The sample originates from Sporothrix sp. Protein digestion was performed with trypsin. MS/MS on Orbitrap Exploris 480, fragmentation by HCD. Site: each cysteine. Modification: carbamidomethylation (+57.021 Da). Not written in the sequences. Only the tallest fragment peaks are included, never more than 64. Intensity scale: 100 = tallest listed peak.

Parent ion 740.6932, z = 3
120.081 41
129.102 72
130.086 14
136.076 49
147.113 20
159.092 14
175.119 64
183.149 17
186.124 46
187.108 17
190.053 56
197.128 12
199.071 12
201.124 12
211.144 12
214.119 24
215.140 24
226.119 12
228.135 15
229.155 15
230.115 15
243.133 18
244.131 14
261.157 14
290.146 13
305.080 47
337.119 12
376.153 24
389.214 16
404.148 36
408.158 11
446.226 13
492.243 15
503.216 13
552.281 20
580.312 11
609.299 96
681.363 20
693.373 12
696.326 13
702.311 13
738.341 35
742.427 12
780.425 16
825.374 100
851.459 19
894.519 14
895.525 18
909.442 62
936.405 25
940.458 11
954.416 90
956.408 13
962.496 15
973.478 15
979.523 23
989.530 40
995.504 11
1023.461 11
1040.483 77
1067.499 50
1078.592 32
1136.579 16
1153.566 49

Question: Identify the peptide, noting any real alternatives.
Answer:
1) NVIQHTTDMLLESEGYVDR [99%]

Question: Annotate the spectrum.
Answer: y1+ (175.119), y2+ (290.146), y3+ (389.214), y4+ (552.281), y5+ (609.299), y6+ (738.341), y7+ (825.374), y8+ (954.416), y9+ (1067.499), b2+ (214.119), b6+ (693.373), b8+ (909.442), b9+ (1040.483), b10+ (1153.566), y8-H2O+ (936.405), a2+ (186.124), int(LE-CO) (215.140), int(LE) (243.133), immonium Y (136.076)